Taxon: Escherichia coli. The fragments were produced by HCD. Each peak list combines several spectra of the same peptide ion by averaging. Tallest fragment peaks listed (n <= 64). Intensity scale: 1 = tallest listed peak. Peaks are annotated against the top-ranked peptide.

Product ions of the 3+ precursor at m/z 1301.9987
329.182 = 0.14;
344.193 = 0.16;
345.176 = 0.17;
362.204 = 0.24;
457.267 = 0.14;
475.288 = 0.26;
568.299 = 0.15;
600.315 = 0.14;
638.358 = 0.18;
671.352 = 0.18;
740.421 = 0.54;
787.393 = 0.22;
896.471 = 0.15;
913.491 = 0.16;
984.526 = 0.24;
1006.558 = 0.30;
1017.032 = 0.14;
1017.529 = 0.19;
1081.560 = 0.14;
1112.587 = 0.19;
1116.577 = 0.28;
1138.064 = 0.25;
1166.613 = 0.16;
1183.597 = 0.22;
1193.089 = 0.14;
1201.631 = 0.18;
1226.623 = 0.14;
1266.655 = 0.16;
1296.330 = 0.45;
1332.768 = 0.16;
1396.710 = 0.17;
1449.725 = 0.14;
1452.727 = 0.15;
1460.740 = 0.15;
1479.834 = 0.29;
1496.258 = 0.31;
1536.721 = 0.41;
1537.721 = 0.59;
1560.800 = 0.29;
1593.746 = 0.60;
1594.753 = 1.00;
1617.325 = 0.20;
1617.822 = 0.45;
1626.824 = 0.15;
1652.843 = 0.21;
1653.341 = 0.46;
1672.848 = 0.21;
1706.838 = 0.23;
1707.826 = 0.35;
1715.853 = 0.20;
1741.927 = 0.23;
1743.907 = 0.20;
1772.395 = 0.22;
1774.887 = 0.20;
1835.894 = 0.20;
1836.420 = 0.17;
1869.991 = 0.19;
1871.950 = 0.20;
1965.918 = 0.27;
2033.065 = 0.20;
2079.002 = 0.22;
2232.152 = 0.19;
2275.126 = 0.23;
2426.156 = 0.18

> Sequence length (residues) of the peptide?
It contains 35 residues.

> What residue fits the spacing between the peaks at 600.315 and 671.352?
A residue mass of 71.037, that of alanine (A), matches the observed gap of 71.037.

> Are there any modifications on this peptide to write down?
Negative.

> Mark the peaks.
internal LQS 329.182
y3-H2O 344.193
y3-NH3 345.176
y3 362.204
y4 475.288
b6 600.315
y5 638.358
b7 671.352
y13++ 740.421
b15++ 787.393
b9-NH3 896.471
b9 913.491
b10 984.526
y9 1006.558
y17++ 1017.032
y17++ isotope 1017.529
b11 1112.587
y19++ 1116.577
y21++ 1201.631
b12 1226.623
precursor-NH3+++ 1296.330
y12 1332.768
y24++ 1396.710
b26++ 1449.725
y25++ 1460.740
y13 1479.834
y26++ 1496.258
y28++ 1617.325
y28++ isotope 1617.822
y29++ 1652.843
y29++ isotope 1653.341
b16 1672.848
b31-NH3++ 1706.838
y15 1741.927
y16 1869.991
b18 1871.950
y17 2033.065
y19 2232.152

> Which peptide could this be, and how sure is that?
VGSLGWANKAQNFEAVAQYQFDFGLRPSLAYLQSK
Reliability: very strong

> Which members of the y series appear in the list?
y3, y4, y5, y9, y12, y13, y15, y16, y17, y19, y21, y24, y25, y26, y28 and y29.

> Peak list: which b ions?
b6, b7, b9, b10, b11, b12, b15, b16, b18 and b26.

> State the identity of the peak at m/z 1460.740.
The identity of the m/z 1460.740 peak is y25++: the last 25 residues (QNFEAVAQYQFDFGLRPSLAYLQSK), charge 2+.

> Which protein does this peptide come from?
Outer membrane porin C (ompC, P06996), residues 268 to 302.